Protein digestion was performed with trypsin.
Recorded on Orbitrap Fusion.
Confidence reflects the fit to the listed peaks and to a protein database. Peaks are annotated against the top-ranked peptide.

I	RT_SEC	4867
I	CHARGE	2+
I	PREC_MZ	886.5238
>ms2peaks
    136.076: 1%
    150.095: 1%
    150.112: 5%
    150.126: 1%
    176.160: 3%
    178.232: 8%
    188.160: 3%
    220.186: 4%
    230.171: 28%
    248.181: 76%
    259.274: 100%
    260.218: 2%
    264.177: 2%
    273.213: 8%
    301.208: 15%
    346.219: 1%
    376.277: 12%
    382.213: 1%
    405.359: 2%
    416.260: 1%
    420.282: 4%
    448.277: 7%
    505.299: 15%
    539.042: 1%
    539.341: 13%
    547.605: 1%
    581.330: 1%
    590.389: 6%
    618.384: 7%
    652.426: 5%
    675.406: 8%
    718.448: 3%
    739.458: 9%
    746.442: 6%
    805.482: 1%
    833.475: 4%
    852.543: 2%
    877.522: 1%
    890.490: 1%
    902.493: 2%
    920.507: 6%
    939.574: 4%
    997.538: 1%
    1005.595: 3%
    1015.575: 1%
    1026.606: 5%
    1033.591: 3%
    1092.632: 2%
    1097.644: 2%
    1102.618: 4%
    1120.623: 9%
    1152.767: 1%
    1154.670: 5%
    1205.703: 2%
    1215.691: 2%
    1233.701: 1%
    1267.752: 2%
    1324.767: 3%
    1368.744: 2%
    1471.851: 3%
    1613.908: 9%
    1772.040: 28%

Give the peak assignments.
  136.08 imm(Y)
  230.17 intact tag
  273.21 a1
  301.21 b1
  376.28 y1
  420.28 a2
  448.28 b2
  505.30 b3
  539.34 y2
  590.39 a4
  618.38 b4
  652.43 y3
  675.41 b5
  718.45 a6
  739.46 y4
  746.44 b6
  805.48 a7
  833.48 b7
  852.54 y5
  877.52 parent-18(2+)
  902.49 b8-18
  920.51 b8
  939.57 y6
  1005.60 a9
  1015.58 b9-18
  1026.61 y7
  1033.59 b9
  1092.63 a10
  1097.64 y8
  1102.62 b10-18
  1120.62 b10
  1154.67 y9
  1215.69 b11-18
  1233.70 b11
  1267.75 y10
  1324.77 y11
  1471.85 y12
  1772.04 parent

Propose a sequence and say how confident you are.
(tmt)-AFGLGASSLSLYK(tmt), probability 99%

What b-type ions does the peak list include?
b1, b2, b3, b4, b5, b6, b7, b8, b9, b10 and b11.

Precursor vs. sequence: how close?
The error is +2.5 ppm, given a calculated m/z of 886.5216.

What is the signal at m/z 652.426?
For m/z 652.426, the assignment is y3: the last 3 residues (LYK), charge 1+.

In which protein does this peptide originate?
Lactate utilization protein B (lutB, O07021), residues 407 to 419.